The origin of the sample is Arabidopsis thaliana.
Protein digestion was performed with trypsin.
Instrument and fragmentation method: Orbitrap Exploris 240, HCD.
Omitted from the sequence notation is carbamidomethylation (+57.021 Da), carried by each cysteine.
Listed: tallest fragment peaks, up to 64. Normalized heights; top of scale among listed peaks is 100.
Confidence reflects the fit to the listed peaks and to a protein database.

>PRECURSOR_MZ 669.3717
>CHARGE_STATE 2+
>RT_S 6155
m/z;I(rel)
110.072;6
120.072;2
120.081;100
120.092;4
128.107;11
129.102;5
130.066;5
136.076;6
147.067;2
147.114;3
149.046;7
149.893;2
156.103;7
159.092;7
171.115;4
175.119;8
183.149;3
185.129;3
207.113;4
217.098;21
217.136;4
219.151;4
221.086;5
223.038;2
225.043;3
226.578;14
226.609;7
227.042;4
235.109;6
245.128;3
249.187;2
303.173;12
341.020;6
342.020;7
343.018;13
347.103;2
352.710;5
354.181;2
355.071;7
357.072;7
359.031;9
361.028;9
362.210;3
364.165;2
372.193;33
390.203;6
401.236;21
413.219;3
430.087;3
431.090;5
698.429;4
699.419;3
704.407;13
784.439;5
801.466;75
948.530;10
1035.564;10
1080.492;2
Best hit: no peptide assigned